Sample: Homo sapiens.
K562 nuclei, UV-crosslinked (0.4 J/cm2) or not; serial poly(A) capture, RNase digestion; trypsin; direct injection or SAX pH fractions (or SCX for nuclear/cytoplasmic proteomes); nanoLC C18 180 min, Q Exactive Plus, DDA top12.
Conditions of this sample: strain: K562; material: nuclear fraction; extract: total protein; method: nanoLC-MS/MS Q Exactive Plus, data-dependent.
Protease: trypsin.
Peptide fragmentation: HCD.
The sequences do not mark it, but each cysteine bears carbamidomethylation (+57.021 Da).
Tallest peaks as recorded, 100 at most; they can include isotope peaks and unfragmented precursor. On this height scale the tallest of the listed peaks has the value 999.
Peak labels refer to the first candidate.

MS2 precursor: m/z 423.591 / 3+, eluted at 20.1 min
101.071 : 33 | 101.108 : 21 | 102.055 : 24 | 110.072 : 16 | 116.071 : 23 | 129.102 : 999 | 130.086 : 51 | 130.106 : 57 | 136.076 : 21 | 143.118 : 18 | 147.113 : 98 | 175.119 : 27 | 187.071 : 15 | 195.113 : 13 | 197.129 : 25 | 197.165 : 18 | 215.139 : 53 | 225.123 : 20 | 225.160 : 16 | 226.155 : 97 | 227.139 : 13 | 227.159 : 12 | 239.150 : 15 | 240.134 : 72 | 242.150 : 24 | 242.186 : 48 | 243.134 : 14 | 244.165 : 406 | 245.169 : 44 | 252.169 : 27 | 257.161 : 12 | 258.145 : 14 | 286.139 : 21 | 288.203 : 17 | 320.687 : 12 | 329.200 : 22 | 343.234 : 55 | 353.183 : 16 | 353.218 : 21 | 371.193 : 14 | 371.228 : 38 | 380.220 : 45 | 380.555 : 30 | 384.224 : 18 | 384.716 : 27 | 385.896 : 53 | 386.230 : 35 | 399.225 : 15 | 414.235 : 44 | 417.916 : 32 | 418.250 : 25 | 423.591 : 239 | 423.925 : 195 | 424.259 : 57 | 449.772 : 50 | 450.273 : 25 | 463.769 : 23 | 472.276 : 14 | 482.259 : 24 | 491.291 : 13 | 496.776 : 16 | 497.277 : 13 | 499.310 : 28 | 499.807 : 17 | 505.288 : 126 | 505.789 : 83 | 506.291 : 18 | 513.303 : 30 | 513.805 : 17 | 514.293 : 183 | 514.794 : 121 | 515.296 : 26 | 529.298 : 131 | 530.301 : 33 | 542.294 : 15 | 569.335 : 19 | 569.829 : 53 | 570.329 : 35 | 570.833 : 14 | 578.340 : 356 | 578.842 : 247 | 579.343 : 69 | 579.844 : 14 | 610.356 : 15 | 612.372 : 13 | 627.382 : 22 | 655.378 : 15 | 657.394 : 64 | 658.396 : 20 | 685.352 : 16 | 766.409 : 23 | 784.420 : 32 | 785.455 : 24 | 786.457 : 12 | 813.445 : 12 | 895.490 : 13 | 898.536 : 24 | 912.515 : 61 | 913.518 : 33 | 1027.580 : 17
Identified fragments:
147.113,y1 +K
244.165,y2 +P
343.234,y3 +V
472.276,y4 +E
529.298,y5 +G
657.394,y6 +K
329.200,y6 2+
785.455,y7 +Q
898.536,y8 +L
449.772,y8 2+
1027.580,y9 +E
514.293,y9 2+
578.340,y10 2+ +K
385.896,y10 3+
242.186,b2 +IK
371.228,b3 +E
612.372,b5 +LQ
463.769,b8 2+ +KGE
513.303,b9 2+ +V
129.102,y1-H2O
130.086,y1-NH3
226.155,y2-H2O
227.139,y2-NH3
320.687,y6-NH3 2+
384.224,y7-H2O 2+
384.716,y7-NH3 2+
505.288,y9-H2O 2+
569.335,y10-H2O 2+
569.829,y10-NH3 2+
225.160,b2-NH3
353.218,b3-H2O
417.916,parent-NH3 3+
423.591,parent 3+
187.071,int GE
197.129,int VP
215.139,int EL-CO
225.123,int EL-H2O
240.134,int KE-H2O
242.150,int LQ
243.134,int EL
257.161,int QK
258.145,int KE
286.139,int GEV
353.183,int ELQ-H2O
371.193,int ELQ
414.235,int KGEV
101.071,imm Q
101.108,imm K
102.055,imm E
130.106,y1-H2O 13C
227.159,y2-H2O 13C
245.169,y2 13C
386.230,y10 3+ 13C
418.250,parent-NH3 3+ 13C
423.925,parent 3+ 13C
424.259,parent 3+ 13C2
450.273,y8 2+ 13C
505.789,y9-H2O 2+ 13C
506.291,y9-H2O 2+ 13C2
513.805,b9 2+ 13C
514.794,y9 2+ 13C
515.296,y9 2+ 13C2
530.301,y5 13C
570.329,y10-NH3 2+ 13C
570.833,y10-NH3 2+ 13C2
578.842,y10 2+ 13C
579.343,y10 2+ 13C2
579.844,y10 2+ 13C3
658.396,y6 13C
786.457,y7 13C
Proposed sequence: IKELQKGEVPK, 0.99
Monoisotopic mass: 1267.7500 Da
Explained intensity: 88%
Protein match: Targeting protein for Xklp2 (TPX2, Q9ULW0)
Location: 555-565
Taxon: Homo sapiens
Observed mass: 1267.751 Da
Order not fixed by the main ion series: none